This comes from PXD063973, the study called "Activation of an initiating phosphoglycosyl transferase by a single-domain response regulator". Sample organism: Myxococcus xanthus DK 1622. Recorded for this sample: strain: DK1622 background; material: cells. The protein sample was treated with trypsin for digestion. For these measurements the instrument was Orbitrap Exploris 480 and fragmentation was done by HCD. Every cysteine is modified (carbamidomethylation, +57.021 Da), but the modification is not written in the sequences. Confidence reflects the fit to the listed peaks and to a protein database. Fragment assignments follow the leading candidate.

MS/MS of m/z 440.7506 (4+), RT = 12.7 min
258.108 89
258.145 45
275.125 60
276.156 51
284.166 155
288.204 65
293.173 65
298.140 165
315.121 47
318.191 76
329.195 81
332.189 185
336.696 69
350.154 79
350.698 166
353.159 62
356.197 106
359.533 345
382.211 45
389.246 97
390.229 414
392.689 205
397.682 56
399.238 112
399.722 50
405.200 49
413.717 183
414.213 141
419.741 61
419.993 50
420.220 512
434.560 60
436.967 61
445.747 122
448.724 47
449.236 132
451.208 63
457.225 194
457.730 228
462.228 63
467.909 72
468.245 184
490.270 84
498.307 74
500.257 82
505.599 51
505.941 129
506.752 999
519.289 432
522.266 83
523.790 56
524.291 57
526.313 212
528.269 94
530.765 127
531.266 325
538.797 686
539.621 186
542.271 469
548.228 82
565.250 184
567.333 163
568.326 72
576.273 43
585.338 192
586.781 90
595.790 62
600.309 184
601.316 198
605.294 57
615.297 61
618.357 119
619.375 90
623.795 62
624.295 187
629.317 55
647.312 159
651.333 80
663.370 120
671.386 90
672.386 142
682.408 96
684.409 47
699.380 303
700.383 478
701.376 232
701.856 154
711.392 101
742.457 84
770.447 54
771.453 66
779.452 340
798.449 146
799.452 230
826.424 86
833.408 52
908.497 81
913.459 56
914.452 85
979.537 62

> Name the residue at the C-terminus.
The residue is arginine (R).

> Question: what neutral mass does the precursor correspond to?
The value is 1758.973 Da, the product of (m/z − 1.00728) and 4.

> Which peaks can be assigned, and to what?
- y3 +GPR, 329.195
- y6 +PQK, 682.408
- y7 +P, 779.452
- y7(2+), 390.229
- y8 +E, 908.497
- y9 +A, 979.537
- y9(2+), 490.270
- y10(2+) +P, 538.797
- y10(3+), 359.533
- b4, 399.238
- b5 +V, 498.307
- b6 +S, 585.338
- b6(2+), 293.173
- b7 +V, 684.409
- y5-NH3, 568.326
- y8-H2O(2+), 445.747
- y13-H2O(2+), 672.386
- b4-NH3, 382.211
- b6-H2O, 567.333
- b6-H2O(2+), 284.166
- int. PAE, 298.140

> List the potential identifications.
1. KAAQVSVPAEPPQKGPR (99%)
Apparently also in the isolation window: LRGESGVVVSTGR, 3+, precursor 439.58. Ions: y4 420.220, y5 519.289, b6 600.309, y6 618.357, b7 699.380, b8 798.449